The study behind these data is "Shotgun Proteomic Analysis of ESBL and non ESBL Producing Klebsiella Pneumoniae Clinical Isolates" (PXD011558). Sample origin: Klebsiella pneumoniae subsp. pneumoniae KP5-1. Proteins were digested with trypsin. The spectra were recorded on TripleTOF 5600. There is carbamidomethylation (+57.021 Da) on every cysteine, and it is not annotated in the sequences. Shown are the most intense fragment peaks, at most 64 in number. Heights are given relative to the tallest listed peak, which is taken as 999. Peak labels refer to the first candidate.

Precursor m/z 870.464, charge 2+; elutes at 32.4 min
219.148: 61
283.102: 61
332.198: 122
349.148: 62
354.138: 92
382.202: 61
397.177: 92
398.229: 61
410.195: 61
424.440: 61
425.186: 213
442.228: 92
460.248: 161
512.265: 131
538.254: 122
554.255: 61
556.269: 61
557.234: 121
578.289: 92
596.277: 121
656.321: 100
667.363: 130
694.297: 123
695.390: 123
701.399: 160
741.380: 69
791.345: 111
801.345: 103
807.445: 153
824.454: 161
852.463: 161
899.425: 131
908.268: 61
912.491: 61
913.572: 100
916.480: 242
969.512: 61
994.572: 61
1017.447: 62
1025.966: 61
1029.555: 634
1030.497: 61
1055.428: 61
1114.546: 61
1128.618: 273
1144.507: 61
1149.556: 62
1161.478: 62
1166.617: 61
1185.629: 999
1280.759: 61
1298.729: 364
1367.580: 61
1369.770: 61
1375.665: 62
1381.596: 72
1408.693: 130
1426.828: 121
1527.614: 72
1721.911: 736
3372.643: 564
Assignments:
  332.198 y3 +NAK
  460.248 y4 +Q
  701.399 y6 +QL
  916.480 y8 +SQ
  1029.555 y9 +L
  1128.618 y10 +V
  1185.629 y11 +G
  1298.729 y12 +L
  1369.770 y13 +A
  1426.828 y14 +G
  824.454 b9
  1408.693 b14
  899.425 y8-NH3
  1280.759 y12-H2O
  354.138 b4-NH3
  425.186 b5-NH3
  538.254 b6-NH3
  807.445 b9-NH3
  1149.556 b12-H2O
Ranking:
* QANGALGVLSQQLQNAK | 0.99
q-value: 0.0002; Neutral mass: 1738.913 Da